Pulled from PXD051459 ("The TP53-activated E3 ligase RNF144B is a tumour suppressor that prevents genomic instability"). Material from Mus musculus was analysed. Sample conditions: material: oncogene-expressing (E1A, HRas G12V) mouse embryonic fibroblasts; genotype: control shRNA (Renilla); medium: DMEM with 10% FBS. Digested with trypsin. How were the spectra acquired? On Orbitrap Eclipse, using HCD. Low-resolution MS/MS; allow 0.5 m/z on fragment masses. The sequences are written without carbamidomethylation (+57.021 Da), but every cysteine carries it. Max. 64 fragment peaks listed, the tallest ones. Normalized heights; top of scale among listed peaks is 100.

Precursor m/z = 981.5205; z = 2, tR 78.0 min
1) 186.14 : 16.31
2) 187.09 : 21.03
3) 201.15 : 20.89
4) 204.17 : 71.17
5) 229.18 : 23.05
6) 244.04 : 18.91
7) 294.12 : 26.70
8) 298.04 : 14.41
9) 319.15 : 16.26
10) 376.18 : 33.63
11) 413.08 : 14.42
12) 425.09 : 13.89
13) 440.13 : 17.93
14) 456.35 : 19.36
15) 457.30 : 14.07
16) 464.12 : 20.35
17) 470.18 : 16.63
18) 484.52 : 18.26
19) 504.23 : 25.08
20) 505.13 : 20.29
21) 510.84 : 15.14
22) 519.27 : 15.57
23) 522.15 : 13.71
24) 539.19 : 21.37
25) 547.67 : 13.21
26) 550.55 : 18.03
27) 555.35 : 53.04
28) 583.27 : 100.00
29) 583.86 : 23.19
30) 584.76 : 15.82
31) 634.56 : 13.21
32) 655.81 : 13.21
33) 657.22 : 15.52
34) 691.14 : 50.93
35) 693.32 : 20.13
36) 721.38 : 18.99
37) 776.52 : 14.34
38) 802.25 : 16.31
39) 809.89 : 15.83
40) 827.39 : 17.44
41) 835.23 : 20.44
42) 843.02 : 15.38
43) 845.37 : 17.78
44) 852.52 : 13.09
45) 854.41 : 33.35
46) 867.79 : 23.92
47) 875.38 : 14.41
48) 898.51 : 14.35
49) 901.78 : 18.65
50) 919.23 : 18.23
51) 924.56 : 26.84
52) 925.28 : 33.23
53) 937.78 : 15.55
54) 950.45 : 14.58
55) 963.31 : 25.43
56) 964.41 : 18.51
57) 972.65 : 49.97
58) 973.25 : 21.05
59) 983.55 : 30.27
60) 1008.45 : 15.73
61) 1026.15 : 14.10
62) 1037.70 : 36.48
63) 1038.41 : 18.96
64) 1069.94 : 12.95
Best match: RIITVPPFLAYGEEGDGK
Confidence: confident, 99%
Modified residues: none; Chemical formula: C90H140N22O27; Calculated mass: 1961.0258 Da; Precursor mass error: +0.3 ppm; Bonds covered: 9 of 17; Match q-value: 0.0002; Taxon: Mus musculus; Precursor neutral mass: 1961.026 Da
Explained peaks: 204.17 (y2), 319.15 (y3), 376.18 (y4), 691.14 (y7), 854.41 (y8), 925.28 (y9), 1038.41 (y10), 484.52 (b4), 583.27 (b5), 924.56 (b8), 1037.70 (b9), 186.14 (y2-H2O), 187.09 (y2-NH3), 456.35 (a4), 972.65 (p-H2O++)